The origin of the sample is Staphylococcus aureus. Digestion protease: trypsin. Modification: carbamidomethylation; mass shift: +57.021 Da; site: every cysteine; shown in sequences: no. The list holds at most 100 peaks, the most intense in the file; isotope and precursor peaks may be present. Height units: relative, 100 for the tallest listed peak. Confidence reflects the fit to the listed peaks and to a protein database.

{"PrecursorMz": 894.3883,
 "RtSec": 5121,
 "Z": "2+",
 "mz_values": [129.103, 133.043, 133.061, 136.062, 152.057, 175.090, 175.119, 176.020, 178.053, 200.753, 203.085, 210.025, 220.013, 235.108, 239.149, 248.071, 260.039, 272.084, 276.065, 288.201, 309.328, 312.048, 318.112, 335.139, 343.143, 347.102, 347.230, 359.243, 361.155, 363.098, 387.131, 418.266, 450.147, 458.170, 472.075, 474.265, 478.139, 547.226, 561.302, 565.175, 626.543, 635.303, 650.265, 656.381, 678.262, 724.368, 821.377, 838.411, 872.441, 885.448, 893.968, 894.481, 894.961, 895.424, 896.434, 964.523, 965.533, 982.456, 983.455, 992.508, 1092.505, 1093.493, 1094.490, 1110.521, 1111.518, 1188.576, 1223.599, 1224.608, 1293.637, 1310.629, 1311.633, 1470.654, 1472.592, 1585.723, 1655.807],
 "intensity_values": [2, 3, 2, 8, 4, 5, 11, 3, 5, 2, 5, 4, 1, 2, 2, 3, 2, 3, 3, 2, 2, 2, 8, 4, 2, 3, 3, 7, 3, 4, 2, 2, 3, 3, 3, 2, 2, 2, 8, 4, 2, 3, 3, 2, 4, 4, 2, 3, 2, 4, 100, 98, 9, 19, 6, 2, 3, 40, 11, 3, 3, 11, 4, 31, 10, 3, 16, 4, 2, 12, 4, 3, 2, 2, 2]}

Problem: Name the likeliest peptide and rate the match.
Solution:
1. MADCSLQSGNYSDAIR (confidence 0.99)

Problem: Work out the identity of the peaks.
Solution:
133.043 → imm(C(cam))
175.090 → a2
175.119 → y1
203.085 → b2
248.071 → int CS
276.065 → int DC
288.201 → y2
318.112 → b3
343.143 → int CSL-H2O
347.102 → int ADC
359.243 → y3
361.155 → int CSL
363.098 → int DCS
450.147 → a4
474.265 → y4
478.139 → b4
561.302 → y5
565.175 → b5
650.265 → a6
678.262 → b6
724.368 → y6
821.377 → y7-NH3
838.411 → y7
982.456 → y9
983.455 → y9 iso1
1092.505 → y10-H2O
1093.493 → y10-NH3
1094.490 → y10-NH3 iso1
1110.521 → y10
1111.518 → y10 iso1
1223.599 → y11
1224.608 → y11 iso1
1310.629 → y12
1311.633 → y12 iso1
1470.654 → y13